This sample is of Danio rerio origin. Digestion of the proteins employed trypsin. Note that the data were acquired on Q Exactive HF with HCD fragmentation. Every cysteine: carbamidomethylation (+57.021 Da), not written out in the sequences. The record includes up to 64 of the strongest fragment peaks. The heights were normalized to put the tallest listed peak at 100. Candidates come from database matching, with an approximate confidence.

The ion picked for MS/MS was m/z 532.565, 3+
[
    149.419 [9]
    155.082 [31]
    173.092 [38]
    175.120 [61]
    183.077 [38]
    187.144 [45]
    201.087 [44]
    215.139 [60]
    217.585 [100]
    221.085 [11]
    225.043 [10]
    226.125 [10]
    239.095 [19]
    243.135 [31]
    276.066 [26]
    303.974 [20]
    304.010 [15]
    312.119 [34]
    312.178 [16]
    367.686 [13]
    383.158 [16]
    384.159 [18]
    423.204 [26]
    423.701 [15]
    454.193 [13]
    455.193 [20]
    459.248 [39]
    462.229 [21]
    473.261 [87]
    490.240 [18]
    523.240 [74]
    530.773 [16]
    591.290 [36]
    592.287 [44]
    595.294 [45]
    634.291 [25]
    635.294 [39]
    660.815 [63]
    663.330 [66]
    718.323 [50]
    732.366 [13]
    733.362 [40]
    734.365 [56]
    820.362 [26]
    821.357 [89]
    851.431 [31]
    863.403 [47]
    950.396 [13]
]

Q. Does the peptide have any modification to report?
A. Negative.

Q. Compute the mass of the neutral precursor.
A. Multiplying (m/z − 1.00728) by 3 gives a neutral mass of 1594.673 Da.

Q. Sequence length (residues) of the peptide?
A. Its length is 13 residues.

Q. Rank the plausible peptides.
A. CDMEDERVVASER (prob. 0.99)

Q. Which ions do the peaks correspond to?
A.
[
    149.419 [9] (unknown)
    155.082 [31] (unknown)
    173.092 [38] (unknown)
    175.120 [61] (y1)
    183.077 [38] (unknown)
    187.144 [45] (unknown)
    201.087 [44] (unknown)
    215.139 [60] (unknown)
    217.585 [100] (unknown)
    221.085 [11] (unknown)
    225.043 [10] (unknown)
    226.125 [10] (unknown)
    239.095 [19] (unknown)
    243.135 [31] (unknown)
    276.066 [26] (b2)
    303.974 [20] (unknown)
    304.010 [15] (unknown)
    312.119 [34] (unknown)
    312.178 [16] (unknown)
    367.686 [13] (unknown)
    383.158 [16] (unknown)
    384.159 [18] (unknown)
    423.204 [26] (unknown)
    423.701 [15] (unknown)
    454.193 [13] (unknown)
    455.193 [20] (unknown)
    459.248 [39] (unknown)
    462.229 [21] (y4)
    473.261 [87] (y8²⁺)
    490.240 [18] (unknown)
    523.240 [74] (unknown)
    530.773 [16] (y9²⁺)
    591.290 [36] (unknown)
    592.287 [44] (unknown)
    595.294 [45] (y10²⁺)
    634.291 [25] (unknown)
    635.294 [39] (unknown)
    660.815 [63] (y11²⁺)
    663.330 [66] (unknown)
    718.323 [50] (y12²⁺)
    732.366 [13] (unknown)
    733.362 [40] (unknown)
    734.365 [56] (unknown)
    820.362 [26] (unknown)
    821.357 [89] (unknown)
    851.431 [31] (unknown)
    863.403 [47] (unknown)
    950.396 [13] (unknown)
]

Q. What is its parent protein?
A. Ras-related protein Rab-3 (rab3ab, Q5RGB5), residues 137 to 149.

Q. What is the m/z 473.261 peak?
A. The peak at m/z 473.261 belongs to y8²⁺, i.e. the last 8 residues (ERVVASER), charge 2+.

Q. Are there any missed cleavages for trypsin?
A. The enzyme failed to cut after R7, giving a count of 1.

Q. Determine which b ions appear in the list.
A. b2.